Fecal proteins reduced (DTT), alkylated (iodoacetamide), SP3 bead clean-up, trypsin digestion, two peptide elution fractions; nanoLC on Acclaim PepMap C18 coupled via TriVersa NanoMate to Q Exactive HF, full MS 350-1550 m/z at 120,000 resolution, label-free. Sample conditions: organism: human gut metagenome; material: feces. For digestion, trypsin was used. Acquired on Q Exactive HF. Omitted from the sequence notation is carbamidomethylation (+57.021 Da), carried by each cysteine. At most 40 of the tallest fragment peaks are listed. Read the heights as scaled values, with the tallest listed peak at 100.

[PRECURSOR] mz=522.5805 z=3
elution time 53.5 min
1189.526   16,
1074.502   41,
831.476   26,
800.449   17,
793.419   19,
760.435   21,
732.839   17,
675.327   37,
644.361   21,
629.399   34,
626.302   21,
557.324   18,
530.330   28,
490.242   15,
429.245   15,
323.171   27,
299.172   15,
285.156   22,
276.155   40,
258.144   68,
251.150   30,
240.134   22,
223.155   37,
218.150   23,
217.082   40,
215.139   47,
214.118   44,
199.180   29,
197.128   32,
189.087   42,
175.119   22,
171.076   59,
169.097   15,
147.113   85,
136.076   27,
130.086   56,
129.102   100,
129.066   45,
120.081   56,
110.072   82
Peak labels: y1+ +K at 147.113; y2+ +E at 276.155; y11++ at 675.327; y12++ +D at 732.839; b2+ +TD at 217.082; y1-H2O+ at 129.102; y1-NH3+ at 130.086; y2-H2O+ at 258.144; a2+ at 189.087; internal GFER at 490.242; immonium F at 120.081
Proposed peptides:
1. TDGFERPVLCDEK | 0.90
Modified residues: only the fixed ones | Chemical formula: C66H104N18O24S | Theoretical neutral mass: 1564.7192 Da | Precursor error: +0.3 ppm | Explained intensity: 39% | Cleavages seen: 4 of 12 | Stretches of unproven order: G3-D11